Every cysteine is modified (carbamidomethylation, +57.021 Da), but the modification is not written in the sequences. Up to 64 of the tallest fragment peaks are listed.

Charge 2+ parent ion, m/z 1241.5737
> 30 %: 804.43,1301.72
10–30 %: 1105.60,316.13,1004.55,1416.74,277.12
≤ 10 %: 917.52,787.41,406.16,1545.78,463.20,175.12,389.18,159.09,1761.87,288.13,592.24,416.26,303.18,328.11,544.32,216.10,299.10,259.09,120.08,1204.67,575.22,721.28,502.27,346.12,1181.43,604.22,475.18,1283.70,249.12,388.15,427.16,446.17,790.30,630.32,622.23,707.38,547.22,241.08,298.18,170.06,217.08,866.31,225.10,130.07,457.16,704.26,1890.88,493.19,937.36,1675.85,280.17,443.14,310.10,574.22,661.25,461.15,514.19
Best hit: WEFEESEEDPVTSIPYQLQR, probability 0.99
Modifications: none | Formula: C111H160N26O39 | Mass error: -0.3 ppm | Share of listed intensity explained: 88% | Order taken from the database: W1-E2, S6-E7
Peak labels:
175.12,y1 +R
303.18,y2 +Q
416.26,y3 +L
544.32,y4 +Q
707.38,y5 +Y
804.43,y6 +P
917.52,y7 +I
1004.55,y8 +S
1105.60,y9 +T
1204.67,y10 +V
1301.72,y11 +P
1416.74,y12 +D
1545.78,y13 +E
1761.87,y15 +SE
316.13,b2 +WE
463.20,b3 +F
592.24,b4 +E
721.28,b5 +E
937.36,b7 +SE
1181.43,b9 +ED
787.41,y6-NH3
1283.70,y11-H2O
574.22,b4-H2O
790.30,b6-H2O
288.13,a2
217.08,int(ES)
249.12,int(EF-CO)
277.12,int(EF)
280.17,int(PVT-H2O)
298.18,int(PVT)
328.11,int(EES-H2O)
346.12,int(EES)
388.15,int(EFE-H2O)
389.18,int(PYQ)
406.16,int(EFE)
461.15,int(SEED)
493.19,int(FEES)
502.27,int(IPYQ)
630.32,int(PYQLQ)
120.08,immonium F
159.09,immonium W

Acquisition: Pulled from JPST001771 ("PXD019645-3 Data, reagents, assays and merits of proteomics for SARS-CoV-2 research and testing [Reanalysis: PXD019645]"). The sample: material: cells. The protease used was trypsin. The experiment used Orbitrap Fusion Lumos as its mass spectrometer.